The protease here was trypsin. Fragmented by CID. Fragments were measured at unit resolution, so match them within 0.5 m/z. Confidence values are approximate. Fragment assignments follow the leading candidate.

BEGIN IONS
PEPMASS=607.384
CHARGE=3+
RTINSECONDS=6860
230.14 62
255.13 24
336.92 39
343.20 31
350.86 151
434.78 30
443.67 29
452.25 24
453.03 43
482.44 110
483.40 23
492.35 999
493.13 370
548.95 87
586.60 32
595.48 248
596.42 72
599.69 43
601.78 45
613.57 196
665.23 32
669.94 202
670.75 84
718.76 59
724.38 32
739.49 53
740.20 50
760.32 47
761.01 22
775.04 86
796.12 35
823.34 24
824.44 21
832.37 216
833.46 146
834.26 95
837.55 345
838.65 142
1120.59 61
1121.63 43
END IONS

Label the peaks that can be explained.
{"y4": 482.44, "y5 +I": 595.48, "y6 +E": 724.38, "y7 +L": 837.55, "y10 +PAD": 1120.59, "y11^2 +K[+229.1629]": 739.49, "b1 +[+229.1629]-L": 343.20, "b2^2 +K[+229.1629]": 350.86, "b4^2 +PA": 434.78, "b5^2 +D": 492.35, "b6^2 +L": 548.95, "b7^2 +E": 613.57, "b8^2 +I": 669.94, "b9^2 +P": 718.76, "b10^2 +I": 775.04, "y2-NH3": 255.13, "y4 isotope": 483.40, "y5 isotope": 596.42, "y7 isotope": 838.65, "y10 isotope": 1121.63}

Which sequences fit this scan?
1. [+229.1629]-LK[+229.1629]PADLEIPIPR (prob. 0.99)